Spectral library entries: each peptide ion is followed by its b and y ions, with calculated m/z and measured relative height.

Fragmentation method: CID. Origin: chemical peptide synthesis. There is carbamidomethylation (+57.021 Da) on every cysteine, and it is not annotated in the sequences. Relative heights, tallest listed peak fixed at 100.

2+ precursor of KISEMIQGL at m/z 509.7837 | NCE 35
189.123 34 y(2)
242.186 10 b(2)
295.154 1 b(5) 2+
317.182 47 y(3)
329.218 6 b(3)
351.696 4 b(6) 2+
415.726 11 b(7) 2+
430.266 36 y(4)
444.236 36 b(8) 2+
458.261 36 b(4)
561.307 29 y(5)
589.301 32 b(5)
690.349 9 y(6)
702.385 100 b(6)
777.381 16 y(7)
830.444 93 b(7)
887.466 20 b(8)
890.465 1 y(8)

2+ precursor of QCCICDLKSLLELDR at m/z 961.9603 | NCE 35
289.096 1 b(2)
290.146 3 y(2)
403.230 17 y(3)
423.240 1 y(7) 2+
449.127 4 b(3)
487.287 1 y(8) 2+
532.273 22 y(4)
562.211 6 b(4)
583.244 1 b(9) 2+
601.343 1 y(10) 2+
645.357 28 y(5)
681.358 6 y(11) 2+
696.328 1 b(11) 2+
722.242 2 b(5)
737.900 6 y(12) 2+
758.441 22 y(6)
817.916 25 y(13) 2+
837.269 10 b(6)
845.473 96 y(7)
874.904 1 b(14) 2+
897.931 13 y(14) 2+
950.353 5 b(7)
973.568 38 y(8)
1078.448 5 b(8)
1086.652 100 y(9)
1165.480 2 b(9)
1201.679 23 y(10)
1278.564 4 b(10)
1361.709 34 y(11)
1391.648 5 b(11)
1474.793 10 y(12)
1520.691 3 b(12)
1633.775 2 b(13)
1634.824 9 y(13)
1748.802 10 b(14)

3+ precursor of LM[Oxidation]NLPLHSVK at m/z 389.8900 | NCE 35
147.113 8 y(1)
167.110 1 y(3) 2+
235.640 11 y(4) 2+
246.181 3 y(2)
261.127 22 b(2)
292.182 4 y(5) 2+
333.213 19 y(3)
340.708 54 y(6) 2+
375.170 20 b(3)
418.228 9 b(7) 2+
454.272 100 y(8) 2+
470.272 30 y(4)
488.254 31 b(4)
511.279 8 b(9) 2+
583.356 9 y(5)
585.307 8 b(5)
680.409 65 y(6)
698.391 3 b(6)
793.493 1 y(7)
835.449 1 b(7)
907.536 1 y(8)

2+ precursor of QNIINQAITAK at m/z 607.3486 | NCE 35
218.150 6 y(2)
243.109 11 b(2)
252.163 1 y(5) 2+
316.192 8 y(6) 2+
319.198 58 y(3)
356.193 19 b(3)
373.214 2 y(7) 2+
429.756 6 y(8) 2+
432.282 29 y(4)
469.277 12 b(4)
486.298 12 y(9) 2+
503.319 32 y(5)
543.319 8 y(10) 2+
583.320 14 b(5)
631.377 34 y(6)
711.378 6 b(6)
745.420 100 y(7)
782.416 26 b(7)
858.504 81 y(8)
895.500 13 b(8)
971.588 23 y(9)
996.547 6 b(9)
1067.584 6 b(10)
1085.631 3 y(10)

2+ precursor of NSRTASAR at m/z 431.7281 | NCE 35
175.119 67 y(1)
202.082 13 b(2)
230.119 2 b(4) 2+
246.156 11 y(2)
253.140 10 y(5) 2+
309.154 4 b(6) 2+
331.191 24 y(6) 2+
333.188 26 y(3)
358.183 26 b(3)
374.707 28 y(7) 2+
404.225 71 y(4)
459.231 10 b(4)
505.273 100 y(5)
530.268 22 b(5)
617.300 28 b(6)
661.374 15 y(6)
688.337 97 b(7)
748.406 1 y(7)

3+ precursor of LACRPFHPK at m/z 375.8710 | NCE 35
147.113 1 y(1)
185.128 8 b(2)
191.116 1 y(3) 2+
244.166 7 y(2)
251.134 2 b(4) 2+
299.660 1 b(5) 2+
313.176 1 y(5) 2+
345.159 3 b(3)
373.194 1 b(6) 2+
381.224 1 y(3)
391.227 3 y(6) 2+
441.724 13 b(7) 2+
471.242 100 y(7) 2+
490.250 3 b(8) 2+
501.260 1 b(4)
506.761 72 y(8) 2+
528.293 1 y(4)
598.313 1 b(5)
625.346 1 y(5)
745.381 1 b(6)
781.447 1 y(6)
882.440 1 b(7)

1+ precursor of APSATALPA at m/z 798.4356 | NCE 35
256.129 1 b(3)
300.192 1 y(3)
327.166 1 b(4)
371.229 1 y(4)
428.214 6 b(5)
472.277 1 y(5)
499.251 10 b(6)
543.314 1 y(6)
612.335 100 b(7)
630.346 1 y(7)
709.388 9 b(8)
727.398 1 y(8)

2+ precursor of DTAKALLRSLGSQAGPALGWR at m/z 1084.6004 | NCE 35
361.198 1 y(2)
416.214 1 b(4)
418.220 1 y(3)
487.251 1 b(5)
531.304 1 y(4)
535.322 1 b(10) 2+
550.286 1 y(11) 2+
600.335 1 b(6)
602.341 1 y(5)
607.349 1 b(12) 2+
650.344 1 y(13) 2+
671.378 1 b(13) 2+
699.394 2 y(6)
706.896 1 b(14) 2+
713.419 1 b(7)
728.394 1 y(14) 2+
735.407 1 b(15) 2+
756.415 5 y(7)
783.934 1 b(16) 2+
784.936 1 y(15) 2+
819.452 1 b(17) 2+
827.452 4 y(8)
841.478 2 y(16) 2+
869.520 4 b(8)
875.994 1 b(18) 2+
876.997 4 y(17) 2+
904.505 1 b(19) 2+
941.044 1 y(18) 2+
955.511 2 y(9)
956.552 2 b(9)
976.563 3 y(19) 2+
997.545 2 b(20) 2+
1027.087 100 y(20) 2+
1042.543 3 y(10)
1069.636 3 b(10)
1099.564 6 y(11)
1126.658 1 b(11)
1212.648 4 y(12)
1213.690 4 b(12)
1299.680 11 y(13)
1341.749 2 b(13)
1412.786 3 b(14)
1455.781 1 y(14)
1469.807 2 b(15)
1566.860 1 b(16)
1568.866 1 y(15)
1637.897 1 b(17)
1681.950 1 y(16)
1750.981 1 b(18)
1752.987 1 y(17)
1808.002 1 b(19)
1881.082 1 y(18)
1952.119 1 y(19)
1994.082 2 b(20)

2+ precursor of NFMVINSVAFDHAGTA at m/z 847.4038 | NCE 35
248.124 1 y(3)
262.119 11 b(2)
319.161 2 y(4)
393.159 49 b(3)
395.180 1 y(8) 2+
456.220 11 y(5)
488.230 3 y(10) 2+
492.228 46 b(4)
545.252 3 y(11) 2+
571.247 30 y(6)
605.312 26 b(5)
651.328 5 y(13) 2+
688.327 5 b(12) 2+
716.848 26 y(14) 2+
718.315 77 y(7)
719.354 25 b(6)
723.845 8 b(13) 2+
752.356 15 b(14) 2+
789.353 100 y(8)
790.382 33 y(15) 2+
802.880 42 b(15) 2+
806.387 24 b(7)
888.421 48 y(9)
905.455 23 b(8)
975.453 45 y(10)
976.492 40 b(9)
1089.496 69 y(11)
1123.560 18 b(10)
1202.580 76 y(12)
1238.587 9 b(11)
1301.648 33 y(13)
1375.646 11 b(12)
1432.689 13 y(14)
1446.683 5 b(13)
1503.705 5 b(14)

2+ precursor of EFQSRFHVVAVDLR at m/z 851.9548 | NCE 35
277.118 1 b(2)
288.203 66 y(2)
386.240 2 y(7) 2+
403.230 8 y(3)
405.177 2 b(3)
466.722 4 b(7) 2+
492.209 1 b(4)
502.298 7 y(4)
516.257 5 b(8) 2+
528.303 1 y(9) 2+
565.791 10 b(9) 2+
573.336 14 y(5)
601.309 11 b(10) 2+
606.354 6 y(10) 2+
648.310 8 b(5)
650.844 6 b(11) 2+
672.404 15 y(6)
708.357 16 b(12) 2+
764.899 6 b(13) 2+
771.472 13 y(7)
787.434 64 y(13) 2+
795.378 16 b(6)
908.531 13 y(8)
932.437 7 b(7)
1031.506 8 b(8)
1055.600 17 y(9)
1130.574 13 b(9)
1201.611 7 b(10)
1211.701 1 y(10)
1298.733 1 y(11)
1300.680 8 b(11)
1415.707 100 b(12)
1426.791 1 y(12)
1528.791 14 b(13)
1573.860 1 y(13)

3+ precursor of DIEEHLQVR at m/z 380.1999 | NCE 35
137.597 1 y(2) 2+
175.119 1 y(1)
201.627 29 y(3) 2+
229.118 12 b(2)
258.169 1 y(4) 2+
274.187 1 y(2)
312.635 1 b(5) 2+
326.698 3 y(5) 2+
358.161 2 b(3)
391.219 10 y(6) 2+
402.246 1 y(3)
433.206 1 b(7) 2+
455.741 100 y(7) 2+
487.203 1 b(4)
512.283 1 y(8) 2+
515.330 1 y(4)
624.262 1 b(5)
652.389 1 y(5)
737.346 1 b(6)
781.432 1 y(6)
865.405 1 b(7)

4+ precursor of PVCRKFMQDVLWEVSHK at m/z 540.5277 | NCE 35
157.429 1 y(4) 3+
186.106 1 y(3) 2+
197.128 2 b(2)
200.443 1 y(5) 3+
214.457 1 b(5) 3+
235.640 2 y(4) 2+
257.134 1 b(4) 2+
262.470 1 y(6) 3+
284.172 3 y(2)
300.161 3 y(5) 2+
300.164 3 y(7) 3+
321.181 2 b(5) 2+
333.187 1 y(8) 3+
349.846 1 b(8) 3+
357.159 2 b(3)
371.204 9 y(3)
371.529 9 y(9) 3+
388.188 4 b(9) 3+
393.201 12 y(6) 2+
394.715 2 b(6) 2+
414.216 2 y(10) 3+
421.211 8 b(10) 3+
449.743 14 y(7) 2+
457.896 4 y(11) 3+
458.906 3 b(11) 3+
460.236 5 b(7) 2+
470.272 23 y(4)
499.277 5 y(8) 2+
506.919 13 y(12) 3+
513.260 7 b(4)
520.932 17 b(12) 3+
524.265 12 b(8) 2+
563.946 11 b(13) 3+
581.778 11 b(9) 2+
599.315 26 y(5)
620.820 5 y(10) 2+
625.980 3 b(15) 3+
631.313 48 b(10) 2+
641.355 3 b(5)
654.994 18 y(15) 3+
671.666 6 b(16) 3+
686.340 5 y(11) 2+
687.855 100 b(11) 2+
688.017 100 y(16) 3+
759.874 5 y(12) 2+
780.894 24 b(12) 2+
785.394 25 y(6)
788.424 2 b(6)
845.416 21 b(13) 2+
894.950 2 b(14) 2+
898.478 4 y(7)
901.972 1 y(14) 2+
919.464 1 b(7)
938.466 2 b(15) 2+
997.547 1 y(8)
1031.522 1 y(16) 2+
1047.523 1 b(8)
1112.573 1 y(9)